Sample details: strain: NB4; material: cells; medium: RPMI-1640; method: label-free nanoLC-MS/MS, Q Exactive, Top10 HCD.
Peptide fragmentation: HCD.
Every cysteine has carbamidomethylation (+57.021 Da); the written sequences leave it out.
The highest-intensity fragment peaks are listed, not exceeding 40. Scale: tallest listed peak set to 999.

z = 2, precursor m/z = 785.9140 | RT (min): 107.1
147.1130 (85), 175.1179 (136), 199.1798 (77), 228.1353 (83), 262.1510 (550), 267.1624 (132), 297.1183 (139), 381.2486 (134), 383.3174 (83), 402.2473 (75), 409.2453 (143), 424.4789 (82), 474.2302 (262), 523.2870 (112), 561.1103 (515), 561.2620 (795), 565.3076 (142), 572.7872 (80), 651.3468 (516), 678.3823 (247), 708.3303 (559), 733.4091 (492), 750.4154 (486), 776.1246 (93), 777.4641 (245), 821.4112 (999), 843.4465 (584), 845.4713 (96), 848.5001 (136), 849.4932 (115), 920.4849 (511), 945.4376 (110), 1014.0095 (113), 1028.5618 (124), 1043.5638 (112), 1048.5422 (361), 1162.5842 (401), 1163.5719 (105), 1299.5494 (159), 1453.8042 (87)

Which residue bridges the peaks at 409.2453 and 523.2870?
The difference is 114.0417, which corresponds to asparagine (N), residue mass 114.0429.

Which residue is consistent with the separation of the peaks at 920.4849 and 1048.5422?
The residue mass of glutamine (Q) is 128.0586, which matches the gap of 128.0573.

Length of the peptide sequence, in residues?
14 residues in total.

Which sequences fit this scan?
(pyro)-QALINQVLFSPDSR - secure

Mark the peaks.
ion	m/z
y1	175.1179
IN internal	228.1353
y2	262.1510
a4	381.2486
b4	409.2453
y4	474.2302
b5	523.2870
y5	561.2620
y10-H2O^2	572.7872
b6	651.3468
y6	708.3303
b7	750.4154
y7	821.4112
y8	920.4849
y9	1048.5422
y10	1162.5842

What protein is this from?
Notchless protein homolog 1 (NLE1, Q9NVX2), residues 372 to 385.

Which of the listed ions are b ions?
b4, b5, b6 and b7.

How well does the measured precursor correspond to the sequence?
The expected m/z is 785.9148, making the error -1.1 ppm.